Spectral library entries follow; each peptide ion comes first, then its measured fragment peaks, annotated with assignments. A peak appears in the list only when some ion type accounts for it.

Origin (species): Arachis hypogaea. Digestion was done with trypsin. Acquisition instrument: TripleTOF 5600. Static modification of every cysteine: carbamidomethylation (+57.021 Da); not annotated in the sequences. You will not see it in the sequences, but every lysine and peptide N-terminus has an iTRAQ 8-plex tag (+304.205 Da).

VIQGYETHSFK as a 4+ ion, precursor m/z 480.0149
110.071;39 [imm(H)]|136.075;33 [imm(Y)]|239.112;7 [internal-TH]|242.149;6 [internal-IQ]|305.209;21 [intact tag]|376.283;11 [a1]|404.277;100 [b1]|451.313;22 [y1]|517.359;16 [b2]|598.379;13 [y2]
822.461;16 [y4]|1034.540;6 [y6-H2O]
Match probability: 99%